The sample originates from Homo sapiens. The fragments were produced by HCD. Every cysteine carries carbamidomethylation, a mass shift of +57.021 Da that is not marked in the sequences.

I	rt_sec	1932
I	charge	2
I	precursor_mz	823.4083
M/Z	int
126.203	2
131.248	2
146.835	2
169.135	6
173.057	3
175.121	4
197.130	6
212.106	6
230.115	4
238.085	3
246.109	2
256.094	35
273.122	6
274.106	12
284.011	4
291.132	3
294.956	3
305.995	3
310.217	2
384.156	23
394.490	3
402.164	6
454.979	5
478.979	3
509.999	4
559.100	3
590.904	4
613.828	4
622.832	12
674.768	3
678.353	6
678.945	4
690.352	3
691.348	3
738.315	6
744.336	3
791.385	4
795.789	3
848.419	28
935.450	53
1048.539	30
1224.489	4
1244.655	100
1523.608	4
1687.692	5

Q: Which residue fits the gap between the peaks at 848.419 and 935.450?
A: The gap equals 87.031 and corresponds to serine (S), which has a residue mass of 87.032.

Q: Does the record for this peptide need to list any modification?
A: Yes: deamidation on N1.

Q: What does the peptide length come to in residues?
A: 16 residues.

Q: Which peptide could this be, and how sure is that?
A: N[Deamidated]GTQPVLSGTGEETVR
Conf.: 0.99

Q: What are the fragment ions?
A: 169.135 -> PV-CO internal; 173.057 -> b2; 175.121 -> y1; 197.130 -> PV internal; 212.106 -> TQ-H2O internal; 230.115 -> TQ internal; 246.109 -> a3; 256.094 -> b3-H2O; 274.106 -> b3; 310.217 -> PVL internal; 384.156 -> b4-H2O; 402.164 -> b4; 613.828 -> y12-H2O++; 622.832 -> y12++; 678.353 -> y13-NH3++; 690.352 -> y6; 791.385 -> y7; 848.419 -> y8; 935.450 -> y9; 1048.539 -> y10; 1244.655 -> y12

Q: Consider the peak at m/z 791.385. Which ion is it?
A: The identity of the m/z 791.385 peak is y7: the last 7 residues (TGEETVR), charge 1+.